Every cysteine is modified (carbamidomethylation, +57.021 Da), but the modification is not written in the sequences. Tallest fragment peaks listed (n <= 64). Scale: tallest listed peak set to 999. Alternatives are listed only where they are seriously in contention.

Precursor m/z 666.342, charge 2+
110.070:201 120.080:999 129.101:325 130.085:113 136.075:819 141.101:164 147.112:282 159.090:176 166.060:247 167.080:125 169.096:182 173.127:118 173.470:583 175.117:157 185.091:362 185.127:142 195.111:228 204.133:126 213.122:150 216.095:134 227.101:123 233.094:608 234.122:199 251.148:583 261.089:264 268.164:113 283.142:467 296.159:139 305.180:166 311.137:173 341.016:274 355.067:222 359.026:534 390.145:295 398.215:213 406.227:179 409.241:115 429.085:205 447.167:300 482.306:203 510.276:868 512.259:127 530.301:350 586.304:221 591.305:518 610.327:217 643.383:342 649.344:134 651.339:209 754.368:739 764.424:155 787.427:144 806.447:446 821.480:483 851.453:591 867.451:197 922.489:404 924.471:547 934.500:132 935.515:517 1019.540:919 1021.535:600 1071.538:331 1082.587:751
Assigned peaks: F immonium (120.080) | Y immonium (136.075) | y1 (175.117) | a2 (283.142) | b2 (311.137) | y5 (530.301) | y6 (643.383) | y7 (806.447) | y8 (934.500) | y9 (1021.535)
Plausible peptides:
* FYSQYLGGQLR | 0.99
Mods: none
Molecular formula: C62H90N16O17
Calculated mass: 1330.6670 Da
Matched intensity: 21%
Backbone bonds with an ion: 6 of 10
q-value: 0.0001
Order not fixed by the main ion series: F1-Y2, G7-L10
Further peaks fit a co-eluting peptide: EMFGLYGQTTGK, 2+, precursor 666.32. Ions: y1 (147.112) | y2 (204.133) | b2 (261.089) | y3 (305.180) | y4 (406.227) | y6 (591.305) | y7 (754.368) | y8 (867.451) | y9 (924.471) | y10 (1071.538)

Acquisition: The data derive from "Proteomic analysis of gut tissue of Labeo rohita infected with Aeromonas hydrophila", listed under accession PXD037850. Derived from Labeo rohita. Recorded for this sample: material: intestine tissue; treatment: vehicle (PBS injection); time: 48 hours post infection. The digestion used trypsin. Tandem mass spectra were obtained on Orbitrap Fusion by means of HCD fragmentation.